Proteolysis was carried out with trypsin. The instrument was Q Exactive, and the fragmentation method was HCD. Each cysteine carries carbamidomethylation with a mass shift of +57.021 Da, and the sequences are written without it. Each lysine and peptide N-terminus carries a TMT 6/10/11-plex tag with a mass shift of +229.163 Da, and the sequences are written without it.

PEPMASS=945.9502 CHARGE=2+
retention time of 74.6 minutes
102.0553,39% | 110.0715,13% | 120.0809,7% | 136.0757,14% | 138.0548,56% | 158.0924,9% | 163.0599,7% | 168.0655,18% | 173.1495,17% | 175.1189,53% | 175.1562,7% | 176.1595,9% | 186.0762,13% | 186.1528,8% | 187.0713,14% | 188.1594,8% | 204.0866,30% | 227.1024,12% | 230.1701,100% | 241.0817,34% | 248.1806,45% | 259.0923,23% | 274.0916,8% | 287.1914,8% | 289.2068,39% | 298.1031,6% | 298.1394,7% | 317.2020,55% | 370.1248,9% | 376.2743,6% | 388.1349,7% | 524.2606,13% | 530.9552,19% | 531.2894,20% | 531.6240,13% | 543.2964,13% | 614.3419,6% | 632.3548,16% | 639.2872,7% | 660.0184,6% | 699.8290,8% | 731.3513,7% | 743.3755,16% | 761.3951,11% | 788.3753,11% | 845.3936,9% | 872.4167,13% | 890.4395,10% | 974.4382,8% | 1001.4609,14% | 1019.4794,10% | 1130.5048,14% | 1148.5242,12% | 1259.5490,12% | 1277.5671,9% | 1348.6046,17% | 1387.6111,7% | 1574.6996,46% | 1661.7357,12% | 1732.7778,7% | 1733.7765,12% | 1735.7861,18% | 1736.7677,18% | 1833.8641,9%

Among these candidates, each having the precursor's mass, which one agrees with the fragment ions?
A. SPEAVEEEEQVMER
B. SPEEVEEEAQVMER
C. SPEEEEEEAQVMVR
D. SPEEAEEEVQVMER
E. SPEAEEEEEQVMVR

E = SPEAEEEEEQVMVR. Compare the matched b and y ions: 8 for A, 5 for B, 8 for C, 13 for D and 18 for E.

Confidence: 0.99
What each peak is:
230.17 intact tag
317.20 b1
175.12 y1
1574.70 y13
289.21 a1
102.06 Imm-E
1348.60 y11
743.38 b5
632.35 y5
1001.46 b7
1130.50 b8
872.42 b6
543.30 b3
1148.52 y9
1259.55 b9
761.40 y6
1019.48 y8
890.44 y7
1277.57 y10
370.12 int EEE-H2O
158.09 y1-NH3
1387.61 b10
388.13 int EEE
639.29 y10^2+
298.14 int PEA